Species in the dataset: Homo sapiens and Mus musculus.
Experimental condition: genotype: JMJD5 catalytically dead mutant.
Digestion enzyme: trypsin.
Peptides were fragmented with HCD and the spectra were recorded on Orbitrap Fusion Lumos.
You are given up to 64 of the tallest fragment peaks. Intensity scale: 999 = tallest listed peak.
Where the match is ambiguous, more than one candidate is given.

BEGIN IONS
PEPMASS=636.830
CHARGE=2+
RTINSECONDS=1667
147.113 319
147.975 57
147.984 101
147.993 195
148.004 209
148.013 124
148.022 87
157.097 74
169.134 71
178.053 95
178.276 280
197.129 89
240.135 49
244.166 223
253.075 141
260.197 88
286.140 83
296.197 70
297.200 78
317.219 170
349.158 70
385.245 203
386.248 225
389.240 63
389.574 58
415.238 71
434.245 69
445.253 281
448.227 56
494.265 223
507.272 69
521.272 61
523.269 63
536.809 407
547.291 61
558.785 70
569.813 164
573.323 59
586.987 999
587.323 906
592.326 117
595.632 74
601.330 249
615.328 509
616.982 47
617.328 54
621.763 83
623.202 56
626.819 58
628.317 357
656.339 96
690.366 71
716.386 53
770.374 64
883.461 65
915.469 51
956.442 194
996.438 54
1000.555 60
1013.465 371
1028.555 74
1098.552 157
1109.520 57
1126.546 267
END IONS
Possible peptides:
  (carb)-IEVRDNGEGIK: highly likely
PTMs: carbamylation on the N-terminus; Monoisotopic mass: 1271.6470 Da; Share of listed intensity explained: 27%; Backbone bonds with an ion: 7 of 10; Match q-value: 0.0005; Organism: Homo sapiens; Residues the ladder does not order: V3-D5, G7-E8
Annotated peaks: 147.11 = y1 | 157.10 = b1 | 260.20 = y2 | 286.14 = b2 | 317.22 = y3 | 494.27 = y9(2+) | 558.79 = y10(2+) | 617.33 = y6 | 628.32 = precursor-NH3(2+) | 656.34 = b5 | 770.37 = b6 | 956.44 = b8 | 996.44 = b9-NH3 | 1013.47 = b9 | 1098.55 = y10-H2O | 1109.52 = b10-NH3 | 1126.55 = b10